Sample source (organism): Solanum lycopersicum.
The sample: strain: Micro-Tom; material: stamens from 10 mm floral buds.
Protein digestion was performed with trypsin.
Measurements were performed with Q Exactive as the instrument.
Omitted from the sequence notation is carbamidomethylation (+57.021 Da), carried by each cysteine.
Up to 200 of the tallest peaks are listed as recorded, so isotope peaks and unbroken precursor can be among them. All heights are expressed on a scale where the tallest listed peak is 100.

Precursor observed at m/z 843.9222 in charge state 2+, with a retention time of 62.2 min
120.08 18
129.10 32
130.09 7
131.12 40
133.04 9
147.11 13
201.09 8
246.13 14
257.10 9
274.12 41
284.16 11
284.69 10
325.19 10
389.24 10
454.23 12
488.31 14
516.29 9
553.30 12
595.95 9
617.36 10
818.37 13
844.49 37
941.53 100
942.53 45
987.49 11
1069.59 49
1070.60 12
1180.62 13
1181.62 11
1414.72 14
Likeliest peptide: LCTDQGAPNIEVLEK (99%)
Modifications: only the fixed ones
Elemental formula: C71H119N19O26S
Precursor mass error: +0.2 ppm
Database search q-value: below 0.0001
From protein: EF-hand domain-containing protein (LOC101257045, A0A3Q7J5D9)
Protein's organism: Solanum lycopersicum
Peak identities:
941.53  y8
1069.59  y10
942.53  y8 iso1
274.12  b2
129.10  y1-H2O
488.31  y4
246.13  a2
1180.62  y11-NH3
147.11  y1
1070.60  y10 iso1
553.30  int. PNIEV
454.23  int. PNIE
1181.62  y11-NH3 iso1
325.19  int. PNI
617.36  y5
389.24  y3
133.04  imm C(cam)
130.09  y1-NH3